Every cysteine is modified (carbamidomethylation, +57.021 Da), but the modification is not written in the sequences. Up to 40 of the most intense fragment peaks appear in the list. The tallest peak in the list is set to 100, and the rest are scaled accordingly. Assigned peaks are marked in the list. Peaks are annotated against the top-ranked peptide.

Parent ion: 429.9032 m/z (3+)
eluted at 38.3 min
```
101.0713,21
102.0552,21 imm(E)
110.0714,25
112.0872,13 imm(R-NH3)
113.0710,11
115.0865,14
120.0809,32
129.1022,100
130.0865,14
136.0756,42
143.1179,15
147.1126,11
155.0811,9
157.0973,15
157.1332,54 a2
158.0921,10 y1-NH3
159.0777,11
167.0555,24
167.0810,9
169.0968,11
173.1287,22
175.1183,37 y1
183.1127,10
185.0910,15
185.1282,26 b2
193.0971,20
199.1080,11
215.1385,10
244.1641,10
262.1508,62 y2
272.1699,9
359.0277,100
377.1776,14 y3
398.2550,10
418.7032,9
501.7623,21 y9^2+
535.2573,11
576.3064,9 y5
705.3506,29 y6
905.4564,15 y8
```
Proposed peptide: ALTPSIEAKDSR (very strong)
Mods: none; Error: +3.7 ppm; Matched intensity: 34%; Cleavages seen: 8 of 11; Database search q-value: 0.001; Organism: Mus musculus; Observed mass: 1286.688 Da

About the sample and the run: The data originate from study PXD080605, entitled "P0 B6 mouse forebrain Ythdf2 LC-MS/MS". The biological material was derived from Mus musculus. Conditions of this sample: strain: C57BL/6; material: forebrain; time: postnatal day 0; genotype: Mettl14 conditional knockout (Nestin-Cre); treatment: Ythdf2 antibody pull-down; extract: co-immunoprecipitation, in-gel digest. The peptides result from digestion with trypsin. Fragment spectra were generated by HCD and measured on Q Exactive Plus.